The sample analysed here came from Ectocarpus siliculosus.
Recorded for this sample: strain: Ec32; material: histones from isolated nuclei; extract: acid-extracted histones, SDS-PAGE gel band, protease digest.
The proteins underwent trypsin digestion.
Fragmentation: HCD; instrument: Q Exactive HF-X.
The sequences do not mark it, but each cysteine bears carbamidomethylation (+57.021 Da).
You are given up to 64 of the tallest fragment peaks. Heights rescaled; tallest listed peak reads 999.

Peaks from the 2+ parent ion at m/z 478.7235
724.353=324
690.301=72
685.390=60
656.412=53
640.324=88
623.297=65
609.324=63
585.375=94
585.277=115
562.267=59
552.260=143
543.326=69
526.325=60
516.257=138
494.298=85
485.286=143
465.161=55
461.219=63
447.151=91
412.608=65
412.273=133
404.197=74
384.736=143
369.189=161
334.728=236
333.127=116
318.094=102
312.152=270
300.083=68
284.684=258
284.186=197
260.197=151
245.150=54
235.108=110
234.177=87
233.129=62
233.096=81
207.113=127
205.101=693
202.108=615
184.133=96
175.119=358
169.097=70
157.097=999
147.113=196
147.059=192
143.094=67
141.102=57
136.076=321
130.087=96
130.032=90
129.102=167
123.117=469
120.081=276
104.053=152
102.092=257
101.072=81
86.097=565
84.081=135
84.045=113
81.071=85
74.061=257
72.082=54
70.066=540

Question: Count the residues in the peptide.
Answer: 8 residues in total.

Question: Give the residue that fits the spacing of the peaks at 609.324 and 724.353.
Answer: It works out to 115.029, which fits aspartate (D) (residue mass 115.027).

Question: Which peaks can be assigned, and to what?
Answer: 147.113: y_1, 260.197: y_2, 494.298: y_4, 609.324: y_5, 724.353: y_6, 233.096: b_2, 129.102: y_1-H2O, 130.087: y_1-NH3, 74.061: a_1, 205.101: a_2, 300.083: internal DDS-H2O, 318.094: internal DDS, 465.161: internal DDSF, 84.081: imm K-NH3, 86.097: imm L/I, 104.053: imm M, 120.081: imm F

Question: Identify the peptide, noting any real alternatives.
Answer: TMDDSFLK [very strong]

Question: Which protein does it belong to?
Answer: ZNF598/HEL2 PAH domain-containing protein (Esi_0638_0005, D7G5E7), residues 786 to 793.

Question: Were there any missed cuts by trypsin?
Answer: No site was missed.

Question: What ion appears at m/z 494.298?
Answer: That peak, m/z 494.298, is y_4: the last 4 residues (SFLK), charge 1+.